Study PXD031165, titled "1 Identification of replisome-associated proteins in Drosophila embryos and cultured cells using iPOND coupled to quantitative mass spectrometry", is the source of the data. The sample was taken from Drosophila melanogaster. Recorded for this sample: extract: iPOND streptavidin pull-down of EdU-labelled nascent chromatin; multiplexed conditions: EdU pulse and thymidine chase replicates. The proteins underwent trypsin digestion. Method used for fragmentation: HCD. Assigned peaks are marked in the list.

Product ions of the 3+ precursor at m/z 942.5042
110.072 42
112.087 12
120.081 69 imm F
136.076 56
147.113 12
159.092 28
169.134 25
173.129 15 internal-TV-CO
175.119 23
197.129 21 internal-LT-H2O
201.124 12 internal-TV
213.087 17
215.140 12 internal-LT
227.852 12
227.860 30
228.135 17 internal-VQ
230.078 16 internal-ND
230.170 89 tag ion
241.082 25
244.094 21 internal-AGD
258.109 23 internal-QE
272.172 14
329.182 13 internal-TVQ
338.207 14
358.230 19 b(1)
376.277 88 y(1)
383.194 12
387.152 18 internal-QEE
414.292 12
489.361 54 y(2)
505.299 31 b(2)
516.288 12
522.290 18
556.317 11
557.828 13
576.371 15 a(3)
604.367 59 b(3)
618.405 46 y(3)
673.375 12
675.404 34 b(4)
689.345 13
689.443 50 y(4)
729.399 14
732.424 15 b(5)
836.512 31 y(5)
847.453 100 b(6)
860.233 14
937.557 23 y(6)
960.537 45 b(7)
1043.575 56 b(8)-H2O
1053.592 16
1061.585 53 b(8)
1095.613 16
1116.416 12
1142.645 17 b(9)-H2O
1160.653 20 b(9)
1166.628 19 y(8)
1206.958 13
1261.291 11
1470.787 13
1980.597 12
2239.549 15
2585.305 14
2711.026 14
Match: (tmt)-QFVAGDLTVQEELNDTFAELK(tmt)
How sure: 99%
Modifications: a TMT 6/10/11-plex tag on the N-terminus and a TMT 6/10/11-plex tag on K21
Chemical formula: C121[13C]8H203N27[15N]2O41
Monoisotopic mass: 2824.4900 Da
Precursor error: +0.3 ppm
Cleavages seen: 16 of 20
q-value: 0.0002
Organism: Drosophila melanogaster
Precursor neutral mass: 2824.491 Da
Residues the ladder does not order: Q10-L13, N14-D15